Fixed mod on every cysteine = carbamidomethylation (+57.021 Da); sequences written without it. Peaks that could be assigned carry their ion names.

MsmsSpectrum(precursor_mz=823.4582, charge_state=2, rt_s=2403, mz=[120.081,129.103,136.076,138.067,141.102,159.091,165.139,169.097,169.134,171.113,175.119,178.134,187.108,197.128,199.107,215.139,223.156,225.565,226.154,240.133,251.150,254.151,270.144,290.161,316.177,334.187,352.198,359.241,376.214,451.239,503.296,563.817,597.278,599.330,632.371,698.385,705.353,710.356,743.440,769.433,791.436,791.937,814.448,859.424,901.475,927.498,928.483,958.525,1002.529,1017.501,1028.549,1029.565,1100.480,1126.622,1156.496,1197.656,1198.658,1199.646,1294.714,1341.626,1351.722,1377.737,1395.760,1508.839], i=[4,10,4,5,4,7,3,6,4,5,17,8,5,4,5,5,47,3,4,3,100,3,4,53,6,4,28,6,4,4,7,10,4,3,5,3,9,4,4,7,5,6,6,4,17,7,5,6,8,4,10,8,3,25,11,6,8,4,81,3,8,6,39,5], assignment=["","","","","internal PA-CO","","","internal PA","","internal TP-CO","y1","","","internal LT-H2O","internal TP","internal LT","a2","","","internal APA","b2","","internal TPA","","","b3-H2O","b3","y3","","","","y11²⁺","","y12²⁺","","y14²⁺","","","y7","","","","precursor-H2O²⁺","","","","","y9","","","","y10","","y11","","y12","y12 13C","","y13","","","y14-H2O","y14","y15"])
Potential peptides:
1. HLTPAPASQAAIEALR - 99%
Mods: none
Monoisotopic mass: 1644.8948 Da
Mass error: +4.3 ppm
Intensity explained: 63%
Bond coverage: 10 of 15
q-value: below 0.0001
Protein match: Histidine ammonia-lyase (hutH, A0ABY6IHZ8)
Location: 457-472
Neutral mass: 1644.902 Da
Stretches of unproven order: S8-Q9, A10-E13, A14-L15

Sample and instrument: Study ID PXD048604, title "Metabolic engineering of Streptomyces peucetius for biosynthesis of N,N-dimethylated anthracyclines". Sampled organism(s): Streptomyces peucetius subsp. caesius. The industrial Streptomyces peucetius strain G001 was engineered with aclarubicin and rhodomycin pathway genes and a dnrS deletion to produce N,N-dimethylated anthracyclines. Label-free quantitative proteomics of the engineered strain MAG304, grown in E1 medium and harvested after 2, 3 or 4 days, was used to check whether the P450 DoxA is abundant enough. Enzyme: trypsin. Fragmentation: HCD; instrument: Q Exactive HF.